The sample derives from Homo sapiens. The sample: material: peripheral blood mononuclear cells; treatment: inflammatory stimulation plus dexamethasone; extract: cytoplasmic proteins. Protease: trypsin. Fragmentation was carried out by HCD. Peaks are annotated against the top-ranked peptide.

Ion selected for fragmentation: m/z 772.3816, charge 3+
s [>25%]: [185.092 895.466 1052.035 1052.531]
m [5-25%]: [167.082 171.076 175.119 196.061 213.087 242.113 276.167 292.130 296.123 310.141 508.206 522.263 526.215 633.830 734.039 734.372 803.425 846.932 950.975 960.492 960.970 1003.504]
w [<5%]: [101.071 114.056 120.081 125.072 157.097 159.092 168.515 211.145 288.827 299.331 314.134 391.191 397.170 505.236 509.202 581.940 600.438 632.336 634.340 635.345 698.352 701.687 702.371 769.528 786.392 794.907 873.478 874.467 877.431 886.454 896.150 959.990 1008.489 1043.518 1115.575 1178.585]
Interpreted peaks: y1 175.119; y4 522.263; y5 635.345; y10++ 633.830; y11++ 698.352; y13++ 803.425; y14++ 846.932; y15++ 895.466; y16++ 959.990; y17++ 1003.504; y18++ 1052.035; y18+++ 701.687; y19+++ 734.039; b2 213.087; b3 310.141; b4 397.170; b5 526.215; y4-NH3 505.236; y9-NH3 1178.585; y13-NH3++ 794.907; y15-H2O++ 886.454; y16-H2O++ 950.975; y18-NH3++ 1043.518; b3-H2O 292.130; b5-H2O 508.206; a2 185.092; int PL 211.145; int PSE-H2O 296.123; int PSE 314.134; Imm-Q 101.071; Imm-F 120.081; y19+++ iso1 734.372; y16++ iso1 960.492; y18++ iso1 1052.531
Assignment: DPPSEPSPLEAEFQRLPSYR, probability 99%
Precursor mass error: -0.0 ppm
Backbone bonds with an ion: 12 of 19
From protein: Receptor-type tyrosine-protein phosphatase C (PTPRC, P08575)
Species: Homo sapiens
Observed mass: 2314.123 Da
Stretches of unproven order: P8-L9, A11-R15, P17-Y19